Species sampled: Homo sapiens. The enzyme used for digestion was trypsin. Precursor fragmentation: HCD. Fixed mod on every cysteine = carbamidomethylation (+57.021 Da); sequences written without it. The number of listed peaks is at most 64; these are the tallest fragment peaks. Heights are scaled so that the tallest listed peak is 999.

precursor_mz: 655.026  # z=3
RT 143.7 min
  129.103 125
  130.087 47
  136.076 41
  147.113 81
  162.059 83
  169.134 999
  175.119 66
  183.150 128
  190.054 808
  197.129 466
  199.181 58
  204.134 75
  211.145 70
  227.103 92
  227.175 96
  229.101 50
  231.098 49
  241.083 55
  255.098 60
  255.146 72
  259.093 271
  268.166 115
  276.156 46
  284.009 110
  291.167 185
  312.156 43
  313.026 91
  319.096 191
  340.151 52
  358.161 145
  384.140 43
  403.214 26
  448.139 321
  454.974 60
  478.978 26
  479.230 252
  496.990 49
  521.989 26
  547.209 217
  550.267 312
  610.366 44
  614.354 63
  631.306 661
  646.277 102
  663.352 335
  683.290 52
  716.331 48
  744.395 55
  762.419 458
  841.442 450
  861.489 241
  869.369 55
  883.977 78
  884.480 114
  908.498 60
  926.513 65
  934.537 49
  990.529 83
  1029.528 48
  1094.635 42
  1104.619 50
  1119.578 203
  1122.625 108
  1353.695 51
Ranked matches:
1. PVASVRPVQSTPIPMMPR | almost certain, 99%
Modifications: none
Explained intensity: 36%
Bond coverage: 9 of 17
Protein's organism: Homo sapiens
Neutral mass: 1962.056 Da
Order taken from the database: P1-V2, S4-R6, P7-Q9, S10-T11, P14-M15, M16-P17
Explained peaks: a2 = 169.13, y1 = 175.12, b2 = 197.13, y2-NH3 = 255.15, b3 = 268.17, y3 = 403.21, b6 = 610.37, y5 = 631.31, y6 = 744.40, y7 = 841.44, y16 2+ = 883.98, y16 2+ M+1 = 884.48, b9 = 934.54, y9 = 1029.53, a11 = 1094.64, b11-H2O = 1104.62, b11 = 1122.63, y12 = 1353.70